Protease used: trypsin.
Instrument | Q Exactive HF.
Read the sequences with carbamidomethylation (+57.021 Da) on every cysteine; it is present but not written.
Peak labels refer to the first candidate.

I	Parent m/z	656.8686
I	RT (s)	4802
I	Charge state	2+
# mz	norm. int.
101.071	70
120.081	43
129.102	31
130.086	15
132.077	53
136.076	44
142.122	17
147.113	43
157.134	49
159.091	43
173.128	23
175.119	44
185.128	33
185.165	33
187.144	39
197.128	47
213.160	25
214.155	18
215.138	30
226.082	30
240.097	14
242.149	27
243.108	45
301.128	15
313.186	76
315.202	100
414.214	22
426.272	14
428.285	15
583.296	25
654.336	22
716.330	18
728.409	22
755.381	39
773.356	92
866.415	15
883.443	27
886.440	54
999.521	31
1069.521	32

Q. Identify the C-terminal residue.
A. K, that is, lysine.

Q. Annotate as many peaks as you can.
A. 101.071 (imm(Q)), 129.102 (y1-H2O), 130.086 (y1-NH3), 147.113 (y1), 159.091 (imm(W)), 187.144 (a2), 197.128 (b2-H2O), 215.138 (b2), 315.202 (y3), 414.214 (int LWN), 428.285 (y4), 728.409 (y6)

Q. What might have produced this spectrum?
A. ITEQLWNIPAK
Estimated confidence: confident
Apparently also in the isolation window: NQWQTAGFFGR, 2+, precursor 656.32. Ions: 175.119 (y1), 243.108 (b2), 583.296 (y5), 654.336 (y6), 755.381 (y7), 883.443 (y8), 1069.521 (y9)